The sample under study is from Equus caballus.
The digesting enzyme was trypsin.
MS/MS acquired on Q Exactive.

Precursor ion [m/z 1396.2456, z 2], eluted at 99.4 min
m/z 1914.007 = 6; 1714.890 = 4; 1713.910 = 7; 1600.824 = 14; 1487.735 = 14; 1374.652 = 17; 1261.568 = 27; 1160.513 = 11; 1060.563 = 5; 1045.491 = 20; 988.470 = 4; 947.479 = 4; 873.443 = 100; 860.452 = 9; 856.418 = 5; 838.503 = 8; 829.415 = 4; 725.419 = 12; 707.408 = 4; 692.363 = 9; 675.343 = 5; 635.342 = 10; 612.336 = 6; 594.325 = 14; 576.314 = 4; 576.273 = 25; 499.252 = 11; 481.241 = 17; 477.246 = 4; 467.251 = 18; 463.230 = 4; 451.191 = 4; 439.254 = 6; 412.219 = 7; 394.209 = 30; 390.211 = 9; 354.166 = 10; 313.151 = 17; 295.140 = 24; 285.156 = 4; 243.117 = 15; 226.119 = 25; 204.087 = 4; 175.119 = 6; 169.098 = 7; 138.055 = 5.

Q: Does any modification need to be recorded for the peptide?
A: Yes. The peptide carries the following: cyclisation to pyroglutamate on the N-terminus.

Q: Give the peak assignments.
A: 175.119 is y(1) +R, 390.211 is y(3) +TN, 576.273 is y(5) +GE, 675.343 is y(6) +V, 873.443 is y(8) +PT, 988.470 is y(9) +D, 1045.491 is y(10) +G, 1160.513 is y(11) +D, 1261.568 is y(12) +T, 1374.652 is y(13) +L, 1487.735 is y(14) +L, 1600.824 is y(15) +I, 1713.910 is y(16) +I, 1914.007 is y(18) +SL, 354.166 is b(3) +[Gln->pyro-Glu]-QEL, 467.251 is b(4) +L, 635.342 is b(6) +PA, 692.363 is b(7) +G, 856.418 is y(8)-17, 860.452 is b(9)-18, 947.479 is b(10)-18, 1060.563 is b(11)-18, 439.254 is a(4), 169.098 is int(PA), 226.119 is int(PAG), 313.151 is int(PAGS), 412.219 is int(PAGSV), 499.252 is int(PAGSVS)

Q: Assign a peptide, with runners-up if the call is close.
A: [Gln->pyro-Glu]-QELLPAGSVSLIILLTDGDPTVGETNR (0.99)

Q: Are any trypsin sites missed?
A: Missed sites: 0.

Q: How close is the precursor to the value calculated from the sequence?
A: Since the calculated m/z is 1396.2398, the error works out to +4.1 ppm.